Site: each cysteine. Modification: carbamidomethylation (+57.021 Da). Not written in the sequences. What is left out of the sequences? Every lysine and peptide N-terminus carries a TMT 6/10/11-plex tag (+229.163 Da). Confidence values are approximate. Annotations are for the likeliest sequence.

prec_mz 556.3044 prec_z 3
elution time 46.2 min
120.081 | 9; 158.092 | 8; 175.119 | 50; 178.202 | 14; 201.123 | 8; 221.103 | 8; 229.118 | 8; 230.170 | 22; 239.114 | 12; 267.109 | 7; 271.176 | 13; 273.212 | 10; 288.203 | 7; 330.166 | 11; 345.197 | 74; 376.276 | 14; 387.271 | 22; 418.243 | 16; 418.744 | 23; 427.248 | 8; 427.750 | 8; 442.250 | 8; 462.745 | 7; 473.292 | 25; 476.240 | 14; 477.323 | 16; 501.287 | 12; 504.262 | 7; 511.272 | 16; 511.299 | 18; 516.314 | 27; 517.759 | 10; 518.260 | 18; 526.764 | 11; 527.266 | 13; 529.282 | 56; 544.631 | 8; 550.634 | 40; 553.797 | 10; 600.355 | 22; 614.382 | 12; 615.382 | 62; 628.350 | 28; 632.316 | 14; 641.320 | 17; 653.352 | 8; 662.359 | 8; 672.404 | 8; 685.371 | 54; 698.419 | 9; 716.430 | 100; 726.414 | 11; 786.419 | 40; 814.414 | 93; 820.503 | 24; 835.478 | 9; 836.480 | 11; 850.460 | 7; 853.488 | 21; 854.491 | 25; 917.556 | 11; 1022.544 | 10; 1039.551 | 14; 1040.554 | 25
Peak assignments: [(175.12, "y1 +R"), (288.20, "y2 +L"), (387.27, "y3 +V"), (516.31, "y4 +E"), (615.38, "y5 +V"), (716.43, "y6 +T"), (853.49, "y7 +H"), (427.25, "y7²⁺"), (1039.55, "y9 +GE"), (345.20, "b1 +D"), (442.25, "b2 +P"), (529.28, "b3 +S"), (628.35, "b4 +V"), (685.37, "b5 +G"), (814.41, "b6 +E"), (476.24, "b7²⁺ +H"), (526.76, "b8²⁺ +T"), (158.09, "y1-NH3"), (271.18, "y2-NH3"), (698.42, "y6-H2O"), (835.48, "y7-H2O"), (418.24, "y7-H2O²⁺"), (511.27, "b3-H2O"), (517.76, "b8-H2O²⁺"), (501.29, "a3"), (600.36, "a4"), (786.42, "a6"), (201.12, "int(TV)"), (221.10, "int(HT-H2O)"), (229.12, "int(VE)"), (239.11, "int(HT)"), (267.11, "int(EH)"), (330.17, "int(TVE)"), (230.17, "whole tag"), (427.75, "y7²⁺ 13C"), (527.27, "b8²⁺ 13C")]
Match: DPSVGEHTVEVLR (confidence 0.99)
Modifications: only the fixed ones
Formula: C69[13C]4H120N19[15N]O24
Explained intensity: 69%
Species: Mus musculus
Precursor neutral mass: 1665.891 Da
Residues whose order the peaks leave open: none

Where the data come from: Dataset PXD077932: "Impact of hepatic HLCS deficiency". This one is from Mus musculus. Study of how liver-specific loss of the biotin ligase Hlcs, which removes all biotin-dependent carboxylation, changes the liver proteome. Livers of 24 h fasted Hlcs floxed mice injected with eGFP (control) or iCre virus were pooled in one TMT 10-plex set and fractionated into 24 fractions. Peptides were generated by digestion with trypsin. Spectra were acquired by HCD fragmentation; the instrument was Orbitrap Fusion Lumos.